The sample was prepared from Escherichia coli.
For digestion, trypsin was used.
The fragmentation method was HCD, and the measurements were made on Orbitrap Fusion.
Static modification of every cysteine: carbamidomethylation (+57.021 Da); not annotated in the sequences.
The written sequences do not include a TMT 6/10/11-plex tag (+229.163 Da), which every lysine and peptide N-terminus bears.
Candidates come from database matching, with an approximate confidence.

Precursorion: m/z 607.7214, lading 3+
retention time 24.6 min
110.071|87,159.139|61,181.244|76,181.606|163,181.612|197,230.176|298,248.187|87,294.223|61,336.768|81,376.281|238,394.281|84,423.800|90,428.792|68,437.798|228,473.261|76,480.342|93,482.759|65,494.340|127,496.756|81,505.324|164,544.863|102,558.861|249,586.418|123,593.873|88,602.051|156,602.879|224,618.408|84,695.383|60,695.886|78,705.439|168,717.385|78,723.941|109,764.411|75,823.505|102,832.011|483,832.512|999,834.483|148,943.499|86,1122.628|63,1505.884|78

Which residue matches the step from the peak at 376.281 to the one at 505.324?
The gap amounts to 129.043; the matching residue is glutamate (E) at residue mass 129.043.

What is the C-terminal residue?
Lysine (K)

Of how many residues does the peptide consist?
10 residues in total.

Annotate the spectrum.
- 376.28: y1 +K
- 505.32: y2 +E
- 618.41: y3 +L
- 705.44: y4 +S
- 834.48: y5 +E
- 294.22: b1^2 +K
- 394.28: b3^2 +IS
- 437.80: b4^2 +S
- 494.34: b5^2 +L
- 558.86: b6^2 +E
- 428.79: b4-H2O^2
- 593.87: b7-NH3^2
- 602.05: precursor-NH3^3

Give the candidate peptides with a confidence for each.
KISSLESLEK
Certainty: 99%
Also possible: none

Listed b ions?
b1, b3, b4, b5 and b6.

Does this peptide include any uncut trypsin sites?
1 missed, following K1.

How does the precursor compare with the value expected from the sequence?
Theoretical m/z 607.7149; mass error +10.8 ppm.